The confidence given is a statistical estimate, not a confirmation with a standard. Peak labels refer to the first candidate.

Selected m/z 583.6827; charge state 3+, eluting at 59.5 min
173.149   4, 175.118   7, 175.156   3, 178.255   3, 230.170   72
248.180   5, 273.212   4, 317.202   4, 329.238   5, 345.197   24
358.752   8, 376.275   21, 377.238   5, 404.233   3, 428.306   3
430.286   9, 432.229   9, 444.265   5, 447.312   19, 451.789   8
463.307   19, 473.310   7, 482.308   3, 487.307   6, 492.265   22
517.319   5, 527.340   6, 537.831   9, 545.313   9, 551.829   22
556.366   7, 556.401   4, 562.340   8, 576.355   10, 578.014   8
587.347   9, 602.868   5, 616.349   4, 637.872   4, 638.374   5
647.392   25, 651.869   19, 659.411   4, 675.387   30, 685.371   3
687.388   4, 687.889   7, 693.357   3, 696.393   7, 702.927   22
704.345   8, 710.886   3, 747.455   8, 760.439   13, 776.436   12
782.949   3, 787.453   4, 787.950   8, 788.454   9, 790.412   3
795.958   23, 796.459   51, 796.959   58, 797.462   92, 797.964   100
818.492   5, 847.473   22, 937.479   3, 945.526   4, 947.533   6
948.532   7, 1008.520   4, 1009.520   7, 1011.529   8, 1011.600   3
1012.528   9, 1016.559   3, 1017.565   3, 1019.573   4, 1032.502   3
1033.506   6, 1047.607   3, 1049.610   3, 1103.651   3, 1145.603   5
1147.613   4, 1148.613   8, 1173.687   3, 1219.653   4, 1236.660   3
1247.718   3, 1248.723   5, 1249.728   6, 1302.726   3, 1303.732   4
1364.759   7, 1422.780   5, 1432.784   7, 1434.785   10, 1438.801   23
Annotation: y1 +K(+229.16) (376.275), y2 +A (447.312), y3 +E (576.355), y4 +A (647.392), y5 +E (776.436), y6 +A (847.473), y7++ +K(+229.16) (602.868), y8++ +L (659.411), y9++ +S (702.927), b1 +(+229.16)-D (345.197), b2 +S (432.229), b3 +L (545.313), b4++ +K(+229.16) (451.789), b5++ +A (487.307), b6++ +E (551.829), b7 +A (1173.687), b7++ (587.347), b8 +E (1302.726), b8++ (651.869), b9++ +A (687.388), y2-NH3 (430.286), a1 (317.202), a2 (404.233), a3 (517.319), precursor-NH3+++ (578.014), tag ion (230.170), b9++ 13C (687.889), b8 13C (1303.732)
Top candidate: (+229.16)-DSLK(+229.16)AEAEAK(+229.16) - 99%
Molecular formula: C68[13C]12H136N15[15N]3O24 | Calculated monoisotopic mass: 1748.0288 Da | Precursor error: -1.5 ppm | Matched intensity: 33% | Backbone bonds with an ion: 9 of 9 | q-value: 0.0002 | Stretches of unproven order: none

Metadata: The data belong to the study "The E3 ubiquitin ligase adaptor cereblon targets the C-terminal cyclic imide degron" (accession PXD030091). The study's record names Homo sapiens and Bos taurus. Conditions of this sample: strain: MM.1S; material: cells. Protein digestion was performed with trypsin. Setup: Orbitrap Fusion Lumos, HCD.